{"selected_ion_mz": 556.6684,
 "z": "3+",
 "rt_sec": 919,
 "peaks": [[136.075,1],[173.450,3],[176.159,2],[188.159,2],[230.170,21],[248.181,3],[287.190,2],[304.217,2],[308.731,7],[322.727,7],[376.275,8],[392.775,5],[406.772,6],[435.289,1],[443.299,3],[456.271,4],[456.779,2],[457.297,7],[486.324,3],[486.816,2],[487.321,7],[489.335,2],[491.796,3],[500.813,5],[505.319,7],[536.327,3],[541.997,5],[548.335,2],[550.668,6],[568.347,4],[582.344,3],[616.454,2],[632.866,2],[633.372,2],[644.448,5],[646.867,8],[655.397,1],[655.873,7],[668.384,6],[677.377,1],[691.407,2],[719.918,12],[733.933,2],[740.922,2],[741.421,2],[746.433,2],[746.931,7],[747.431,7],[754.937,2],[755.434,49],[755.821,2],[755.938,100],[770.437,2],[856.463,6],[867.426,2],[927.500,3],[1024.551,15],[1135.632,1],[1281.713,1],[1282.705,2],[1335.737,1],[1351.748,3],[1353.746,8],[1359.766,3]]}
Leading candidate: (+229.16)-GK(+229.16)PATSYEK(+229.16) (prob. 0.99)
Elemental formula: C67[13C]12H129N14[15N]3O21
Monoisotopic mass: 1666.9863 Da
Mass error: -1.7 ppm
Matched intensity: 30%
Neutral mass: 1666.983 Da
What each peak is: 136.075 is immonium Y | 230.170 is tag ion | 287.190 is b(1) | 322.727 is b(2)^2 | 376.275 is y(1) | 406.772 is b(4)^2 | 457.297 is b(5)^2 | 500.813 is b(6)^2 | 505.319 is y(2) | 550.668 is parent-H2O^3 | 582.344 is b(7)^2 | 616.454 is a(2) | 644.448 is b(2) | 646.867 is b(8)^2 | 668.384 is y(3) | 691.407 is y(8)^2 | 856.463 is y(5) | 927.500 is y(6) | 1024.551 is y(7)

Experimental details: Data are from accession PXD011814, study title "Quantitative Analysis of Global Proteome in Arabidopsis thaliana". The biological source of the sample is Arabidopsis thaliana. Liquid nitrogen grinding, urea lysis, TCA precipitation, trypsin digestion, TMT 6-plex labelling, high pH RP-HPLC into 18 fractions, nanoLC-MS/MS on Q Exactive with EASY-nLC 1000. Sample details: material: seedling. The digestion used trypsin. The mass spectrometer used was Q Exactive, with HCD as the fragmentation method.